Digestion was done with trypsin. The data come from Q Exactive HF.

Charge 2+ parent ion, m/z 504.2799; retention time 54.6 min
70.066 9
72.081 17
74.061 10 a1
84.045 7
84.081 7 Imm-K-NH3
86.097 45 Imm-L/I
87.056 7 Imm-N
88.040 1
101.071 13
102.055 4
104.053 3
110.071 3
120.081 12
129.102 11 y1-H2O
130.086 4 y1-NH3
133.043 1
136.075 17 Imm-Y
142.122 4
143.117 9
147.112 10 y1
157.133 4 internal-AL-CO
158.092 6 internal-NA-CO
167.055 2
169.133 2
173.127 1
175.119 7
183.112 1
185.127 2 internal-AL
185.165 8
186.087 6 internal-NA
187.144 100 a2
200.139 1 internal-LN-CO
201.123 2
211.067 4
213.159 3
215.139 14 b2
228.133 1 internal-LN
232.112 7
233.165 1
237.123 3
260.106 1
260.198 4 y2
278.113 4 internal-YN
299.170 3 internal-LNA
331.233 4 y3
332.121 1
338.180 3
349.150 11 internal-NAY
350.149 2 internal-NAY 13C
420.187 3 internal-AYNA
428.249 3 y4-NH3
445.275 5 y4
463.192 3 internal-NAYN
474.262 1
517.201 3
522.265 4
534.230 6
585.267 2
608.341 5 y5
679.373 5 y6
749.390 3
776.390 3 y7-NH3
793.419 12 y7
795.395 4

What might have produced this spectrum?
TLNAYNALK (very high)